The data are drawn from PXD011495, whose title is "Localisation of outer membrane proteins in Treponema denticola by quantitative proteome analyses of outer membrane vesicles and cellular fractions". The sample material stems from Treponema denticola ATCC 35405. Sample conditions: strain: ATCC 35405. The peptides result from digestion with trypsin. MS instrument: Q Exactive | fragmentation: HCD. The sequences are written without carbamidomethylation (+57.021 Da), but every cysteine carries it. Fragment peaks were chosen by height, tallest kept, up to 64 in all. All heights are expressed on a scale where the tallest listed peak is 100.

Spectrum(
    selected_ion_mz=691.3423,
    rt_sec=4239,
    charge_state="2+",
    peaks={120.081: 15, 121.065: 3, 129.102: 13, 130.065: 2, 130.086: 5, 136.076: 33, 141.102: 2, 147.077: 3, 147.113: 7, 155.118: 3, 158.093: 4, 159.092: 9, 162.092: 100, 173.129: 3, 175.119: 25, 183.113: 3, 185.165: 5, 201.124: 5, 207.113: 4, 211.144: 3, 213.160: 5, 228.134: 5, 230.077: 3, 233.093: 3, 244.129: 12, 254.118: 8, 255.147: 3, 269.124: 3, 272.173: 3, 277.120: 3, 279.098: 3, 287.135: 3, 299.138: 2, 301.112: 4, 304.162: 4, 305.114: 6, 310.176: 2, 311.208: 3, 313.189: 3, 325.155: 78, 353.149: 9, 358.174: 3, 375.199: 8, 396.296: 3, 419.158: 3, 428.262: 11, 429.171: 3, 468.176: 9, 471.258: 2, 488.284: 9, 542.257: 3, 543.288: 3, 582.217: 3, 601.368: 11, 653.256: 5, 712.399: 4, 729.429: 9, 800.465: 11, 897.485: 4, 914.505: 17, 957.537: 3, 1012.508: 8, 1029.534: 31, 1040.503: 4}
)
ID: (+26.02)-YYDNAQLLAER
Conf.: strong, 90%
Also possible: nothing close
PTMs: an acetaldehyde adduct on the N-terminus
Mass error: +1.9 ppm
Intensity explained: 70%
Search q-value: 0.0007
Protein match: Cytoplasmic filament protein A (cfpA, Q73PF7)
Protein positions: 392-402
Species: Treponema denticola
Residues whose order the peaks leave open: Y1-Y2
Assigned peaks: 175.119 = y_1; 304.162 = y_2; 375.199 = y_3; 488.284 = y_4; 601.368 = y_5; 729.429 = y_6; 800.465 = y_7; 914.505 = y_8; 1029.534 = y_9; 353.149 = b_2; 468.176 = b_3; 582.217 = b_4; 653.256 = b_5; 158.093 = y_1-NH3; 287.135 = y_2-NH3; 358.174 = y_3-NH3; 471.258 = y_4-NH3; 712.399 = y_6-NH3; 897.485 = y_8-NH3; 1012.508 = y_9-NH3; 162.092 = a_1; 325.155 = a_2; 230.077 = internal DN; 279.098 = internal YD; 301.112 = internal DNA; 313.189 = internal AQL; 429.171 = internal DNAQ; 136.076 = immonium Y